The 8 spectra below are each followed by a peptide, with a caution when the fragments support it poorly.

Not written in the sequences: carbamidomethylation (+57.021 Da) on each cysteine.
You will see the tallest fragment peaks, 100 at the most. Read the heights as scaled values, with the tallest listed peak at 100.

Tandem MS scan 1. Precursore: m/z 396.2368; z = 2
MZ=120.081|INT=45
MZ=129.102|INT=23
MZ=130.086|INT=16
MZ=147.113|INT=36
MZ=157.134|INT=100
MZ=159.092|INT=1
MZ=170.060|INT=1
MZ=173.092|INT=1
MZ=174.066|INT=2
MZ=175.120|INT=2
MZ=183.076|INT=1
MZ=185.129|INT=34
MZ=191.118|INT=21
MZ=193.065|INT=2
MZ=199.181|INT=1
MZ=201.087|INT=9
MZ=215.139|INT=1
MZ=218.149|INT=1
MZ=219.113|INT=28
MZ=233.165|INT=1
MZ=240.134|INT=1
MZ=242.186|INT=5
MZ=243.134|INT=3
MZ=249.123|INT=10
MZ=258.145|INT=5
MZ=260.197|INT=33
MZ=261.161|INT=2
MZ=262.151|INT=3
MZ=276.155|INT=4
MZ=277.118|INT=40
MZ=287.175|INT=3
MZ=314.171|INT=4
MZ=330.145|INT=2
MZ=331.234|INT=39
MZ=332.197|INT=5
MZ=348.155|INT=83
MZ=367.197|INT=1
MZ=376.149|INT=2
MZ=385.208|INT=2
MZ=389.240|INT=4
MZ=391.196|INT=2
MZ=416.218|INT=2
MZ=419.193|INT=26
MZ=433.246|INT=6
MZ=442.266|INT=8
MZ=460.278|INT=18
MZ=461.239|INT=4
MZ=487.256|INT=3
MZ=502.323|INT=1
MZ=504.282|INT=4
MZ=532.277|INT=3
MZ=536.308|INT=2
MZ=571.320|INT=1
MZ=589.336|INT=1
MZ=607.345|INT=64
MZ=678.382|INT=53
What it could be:
- LAFEALK: 0.95
Ions assigned: y1 (147.113); y2 (260.197); y3 (331.234); y4 (460.278); y5 (607.345); y6 (678.382); b2 (185.129); b3 (332.197); b4 (461.239); b5 (532.277); y1-18 (129.102); y1-17 (130.086); y2-18 (242.186); y4-18 (442.266); y5-18 (589.336); a2 (157.134); a4 (433.246); a5 (504.282); EA-28 internal (173.092); EA-18 internal (183.076); AF-28 internal (191.118); EA internal (201.087); AF internal (219.113); FE-28 internal (249.123); FE internal (277.118); EAL internal (314.171); AFE-18 internal (330.145); AFE internal (348.155); AFEA internal (419.193); Imm-F (120.081)

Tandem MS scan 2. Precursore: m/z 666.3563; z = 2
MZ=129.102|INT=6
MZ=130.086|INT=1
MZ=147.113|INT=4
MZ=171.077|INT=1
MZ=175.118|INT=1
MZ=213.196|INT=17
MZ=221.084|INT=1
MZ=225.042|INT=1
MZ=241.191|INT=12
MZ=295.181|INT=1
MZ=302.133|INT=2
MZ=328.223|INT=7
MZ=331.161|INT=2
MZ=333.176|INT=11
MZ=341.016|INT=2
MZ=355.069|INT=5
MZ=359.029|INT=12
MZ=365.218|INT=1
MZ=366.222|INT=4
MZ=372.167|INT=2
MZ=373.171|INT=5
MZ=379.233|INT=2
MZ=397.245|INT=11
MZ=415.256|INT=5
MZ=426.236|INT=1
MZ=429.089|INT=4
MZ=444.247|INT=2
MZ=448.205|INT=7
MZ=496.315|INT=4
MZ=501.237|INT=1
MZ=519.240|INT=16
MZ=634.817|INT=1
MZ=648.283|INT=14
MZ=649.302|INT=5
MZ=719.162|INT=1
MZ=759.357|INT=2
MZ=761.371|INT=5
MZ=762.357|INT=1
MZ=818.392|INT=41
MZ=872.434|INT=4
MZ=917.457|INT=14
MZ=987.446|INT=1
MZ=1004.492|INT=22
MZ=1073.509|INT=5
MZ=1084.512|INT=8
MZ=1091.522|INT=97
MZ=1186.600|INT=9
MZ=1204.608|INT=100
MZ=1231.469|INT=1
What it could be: no confident match

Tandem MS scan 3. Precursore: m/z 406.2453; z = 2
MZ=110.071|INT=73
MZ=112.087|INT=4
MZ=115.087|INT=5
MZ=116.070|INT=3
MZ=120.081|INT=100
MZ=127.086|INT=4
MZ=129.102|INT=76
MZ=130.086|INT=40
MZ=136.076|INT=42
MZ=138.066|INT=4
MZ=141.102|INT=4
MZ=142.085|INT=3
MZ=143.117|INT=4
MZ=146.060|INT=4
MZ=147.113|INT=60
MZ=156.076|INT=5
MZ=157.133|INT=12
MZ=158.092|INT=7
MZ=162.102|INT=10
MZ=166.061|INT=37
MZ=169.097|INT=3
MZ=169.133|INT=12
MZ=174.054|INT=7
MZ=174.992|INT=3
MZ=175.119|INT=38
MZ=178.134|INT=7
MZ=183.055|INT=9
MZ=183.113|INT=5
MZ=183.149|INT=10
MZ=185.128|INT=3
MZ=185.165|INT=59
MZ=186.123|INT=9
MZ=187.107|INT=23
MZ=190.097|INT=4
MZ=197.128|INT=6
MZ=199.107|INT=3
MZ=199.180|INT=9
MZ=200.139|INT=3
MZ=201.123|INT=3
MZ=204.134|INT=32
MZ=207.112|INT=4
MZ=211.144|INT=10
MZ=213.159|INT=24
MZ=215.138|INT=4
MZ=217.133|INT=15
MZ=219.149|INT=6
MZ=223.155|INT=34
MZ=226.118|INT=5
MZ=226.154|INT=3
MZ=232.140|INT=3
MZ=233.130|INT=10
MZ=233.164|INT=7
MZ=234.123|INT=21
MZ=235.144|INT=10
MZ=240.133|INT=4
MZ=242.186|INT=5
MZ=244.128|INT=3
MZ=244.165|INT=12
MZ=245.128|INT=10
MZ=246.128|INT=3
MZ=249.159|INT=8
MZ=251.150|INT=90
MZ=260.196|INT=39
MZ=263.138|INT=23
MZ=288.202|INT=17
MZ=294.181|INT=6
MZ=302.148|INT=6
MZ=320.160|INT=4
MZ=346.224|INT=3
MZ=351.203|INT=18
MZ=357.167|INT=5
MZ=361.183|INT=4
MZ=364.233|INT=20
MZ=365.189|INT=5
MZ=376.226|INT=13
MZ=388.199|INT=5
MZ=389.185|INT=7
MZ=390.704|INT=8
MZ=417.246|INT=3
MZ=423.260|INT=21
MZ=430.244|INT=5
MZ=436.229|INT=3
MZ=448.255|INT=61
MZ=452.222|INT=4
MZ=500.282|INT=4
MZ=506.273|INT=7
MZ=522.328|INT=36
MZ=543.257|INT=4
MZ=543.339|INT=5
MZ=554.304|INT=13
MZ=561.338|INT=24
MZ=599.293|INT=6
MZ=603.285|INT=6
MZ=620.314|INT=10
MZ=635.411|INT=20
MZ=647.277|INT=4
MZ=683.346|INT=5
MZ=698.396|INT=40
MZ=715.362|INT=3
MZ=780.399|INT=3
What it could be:
- IHLPFGK: 0.95
Ions assigned: y1 (147.113); y2 (204.134); y3 (351.203); y4 (448.255); y5 (561.338); y6 (698.396); b2 (251.150); b3 (364.233); y1-18 (129.102); y1-17 (130.086); y2-18 (186.123); y2-17 (187.107); y4-18 (430.244); b3-18 (346.224); a2 (223.155); LP-28 internal (183.149); LP internal (211.144); PF-28 internal (217.133); PF internal (245.128); PFG internal (302.148); Imm-H (110.071); Imm-F (120.081)

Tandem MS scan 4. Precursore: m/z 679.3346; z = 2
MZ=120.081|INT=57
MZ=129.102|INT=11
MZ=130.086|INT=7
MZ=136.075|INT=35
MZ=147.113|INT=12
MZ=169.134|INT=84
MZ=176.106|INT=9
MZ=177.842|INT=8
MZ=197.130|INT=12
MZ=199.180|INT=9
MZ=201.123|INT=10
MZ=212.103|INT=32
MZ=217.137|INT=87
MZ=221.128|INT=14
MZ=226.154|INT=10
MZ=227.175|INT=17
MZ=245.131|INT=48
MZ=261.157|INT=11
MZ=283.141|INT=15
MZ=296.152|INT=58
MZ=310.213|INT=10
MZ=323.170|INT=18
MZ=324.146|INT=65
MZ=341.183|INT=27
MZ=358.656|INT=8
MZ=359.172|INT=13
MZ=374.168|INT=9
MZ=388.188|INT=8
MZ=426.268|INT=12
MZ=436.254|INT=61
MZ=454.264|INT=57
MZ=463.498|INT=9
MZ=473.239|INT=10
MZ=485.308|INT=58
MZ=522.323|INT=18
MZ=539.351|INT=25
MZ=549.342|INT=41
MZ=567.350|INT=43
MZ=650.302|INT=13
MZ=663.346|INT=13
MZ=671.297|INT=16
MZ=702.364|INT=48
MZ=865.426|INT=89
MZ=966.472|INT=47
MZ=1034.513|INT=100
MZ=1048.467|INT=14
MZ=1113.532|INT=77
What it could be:
- LMFTYGCPLQK: 0.98
Ions assigned: y1 (147.113); y4 (485.308); y5(2+) (323.170); y6 (702.364); y7 (865.426); y8 (966.472); y9 (1113.532); b2 (245.131); y1-18 (129.102); y1-17 (130.086); a2 (217.137); Imm-F (120.081); Imm-Y (136.075)

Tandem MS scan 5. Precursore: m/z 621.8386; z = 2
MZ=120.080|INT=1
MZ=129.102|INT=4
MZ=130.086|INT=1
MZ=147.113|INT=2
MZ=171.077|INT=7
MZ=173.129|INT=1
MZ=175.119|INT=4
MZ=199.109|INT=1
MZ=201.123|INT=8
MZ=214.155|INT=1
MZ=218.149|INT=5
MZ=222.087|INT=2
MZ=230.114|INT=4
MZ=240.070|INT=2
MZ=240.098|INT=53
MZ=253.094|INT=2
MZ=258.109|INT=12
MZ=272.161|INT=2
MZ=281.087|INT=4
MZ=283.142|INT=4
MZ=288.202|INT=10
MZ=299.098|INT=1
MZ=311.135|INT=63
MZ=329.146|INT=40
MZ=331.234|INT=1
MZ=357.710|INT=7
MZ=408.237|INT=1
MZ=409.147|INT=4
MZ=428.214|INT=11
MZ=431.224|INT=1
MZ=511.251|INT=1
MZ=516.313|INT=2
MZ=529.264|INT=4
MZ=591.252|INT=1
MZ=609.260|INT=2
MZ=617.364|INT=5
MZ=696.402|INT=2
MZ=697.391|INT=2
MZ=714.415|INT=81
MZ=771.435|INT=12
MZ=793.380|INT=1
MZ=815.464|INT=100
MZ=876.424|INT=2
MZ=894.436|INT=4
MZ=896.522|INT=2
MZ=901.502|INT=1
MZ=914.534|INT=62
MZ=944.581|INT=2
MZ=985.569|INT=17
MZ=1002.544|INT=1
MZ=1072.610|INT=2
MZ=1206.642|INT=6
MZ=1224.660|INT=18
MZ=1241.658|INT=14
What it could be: not identified

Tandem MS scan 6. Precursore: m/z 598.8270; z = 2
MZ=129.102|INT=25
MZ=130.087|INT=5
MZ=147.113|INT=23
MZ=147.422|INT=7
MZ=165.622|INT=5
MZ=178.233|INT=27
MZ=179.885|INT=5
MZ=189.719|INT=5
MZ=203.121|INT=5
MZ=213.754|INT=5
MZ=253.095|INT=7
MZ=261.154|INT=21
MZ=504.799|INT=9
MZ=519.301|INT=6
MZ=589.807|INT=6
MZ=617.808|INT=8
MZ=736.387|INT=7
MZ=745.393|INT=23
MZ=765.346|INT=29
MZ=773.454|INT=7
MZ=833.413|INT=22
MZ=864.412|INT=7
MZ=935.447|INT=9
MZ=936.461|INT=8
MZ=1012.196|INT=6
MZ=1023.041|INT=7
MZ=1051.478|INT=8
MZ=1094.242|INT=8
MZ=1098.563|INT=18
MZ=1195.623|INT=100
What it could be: not identified

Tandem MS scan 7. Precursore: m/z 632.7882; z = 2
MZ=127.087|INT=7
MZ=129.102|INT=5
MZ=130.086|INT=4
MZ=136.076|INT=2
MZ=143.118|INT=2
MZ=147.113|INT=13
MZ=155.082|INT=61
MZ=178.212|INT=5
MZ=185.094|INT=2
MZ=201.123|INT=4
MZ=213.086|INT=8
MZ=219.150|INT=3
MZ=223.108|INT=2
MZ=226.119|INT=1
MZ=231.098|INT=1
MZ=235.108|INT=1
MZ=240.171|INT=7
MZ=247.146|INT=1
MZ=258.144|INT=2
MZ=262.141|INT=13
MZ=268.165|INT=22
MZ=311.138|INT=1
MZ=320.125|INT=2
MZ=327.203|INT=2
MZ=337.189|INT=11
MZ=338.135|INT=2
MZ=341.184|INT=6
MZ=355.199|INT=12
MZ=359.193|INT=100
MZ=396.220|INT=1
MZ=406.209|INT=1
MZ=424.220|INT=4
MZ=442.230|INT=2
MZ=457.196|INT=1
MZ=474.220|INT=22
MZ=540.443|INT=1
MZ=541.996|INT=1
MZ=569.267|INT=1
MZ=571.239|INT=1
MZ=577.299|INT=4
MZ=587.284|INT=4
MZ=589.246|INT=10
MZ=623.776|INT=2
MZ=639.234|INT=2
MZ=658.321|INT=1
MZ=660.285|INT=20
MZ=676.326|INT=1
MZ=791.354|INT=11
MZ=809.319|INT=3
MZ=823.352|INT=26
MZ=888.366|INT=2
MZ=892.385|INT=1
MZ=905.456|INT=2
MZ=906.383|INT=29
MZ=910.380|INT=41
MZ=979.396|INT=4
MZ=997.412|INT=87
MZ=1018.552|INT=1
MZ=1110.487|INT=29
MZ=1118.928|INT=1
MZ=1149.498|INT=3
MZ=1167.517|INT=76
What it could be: no peptide assigned

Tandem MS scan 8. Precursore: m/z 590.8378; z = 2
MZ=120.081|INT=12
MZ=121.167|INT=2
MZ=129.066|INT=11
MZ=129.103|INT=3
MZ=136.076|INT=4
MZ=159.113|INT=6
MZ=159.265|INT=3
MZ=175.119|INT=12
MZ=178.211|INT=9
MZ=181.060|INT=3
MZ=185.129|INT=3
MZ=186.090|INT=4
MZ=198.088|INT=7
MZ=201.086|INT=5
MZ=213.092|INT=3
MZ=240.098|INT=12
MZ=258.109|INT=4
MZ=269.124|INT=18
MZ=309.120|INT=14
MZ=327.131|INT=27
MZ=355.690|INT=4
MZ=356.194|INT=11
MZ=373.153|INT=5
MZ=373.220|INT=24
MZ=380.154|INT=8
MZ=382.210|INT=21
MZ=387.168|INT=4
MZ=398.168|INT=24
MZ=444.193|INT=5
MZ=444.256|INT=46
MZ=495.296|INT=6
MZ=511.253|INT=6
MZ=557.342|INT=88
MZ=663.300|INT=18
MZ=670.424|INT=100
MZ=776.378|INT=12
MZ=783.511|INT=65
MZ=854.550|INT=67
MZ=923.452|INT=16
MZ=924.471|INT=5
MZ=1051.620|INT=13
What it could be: unknown

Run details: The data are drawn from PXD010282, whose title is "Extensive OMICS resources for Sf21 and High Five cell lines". Species listed for the study: Spodoptera frugiperda and Trichoplusia ni. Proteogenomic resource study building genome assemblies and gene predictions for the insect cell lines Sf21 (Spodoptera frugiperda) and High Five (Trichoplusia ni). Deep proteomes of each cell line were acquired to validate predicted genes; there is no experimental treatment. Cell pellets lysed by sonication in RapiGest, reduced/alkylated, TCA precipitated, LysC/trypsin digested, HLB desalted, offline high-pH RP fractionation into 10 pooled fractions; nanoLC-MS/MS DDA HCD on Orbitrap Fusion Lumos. The peptides come from proteins digested with trypsin. These are deconvoluted peaks, so an ion of higher charge, the precursor included, can appear at its 1+ m/z.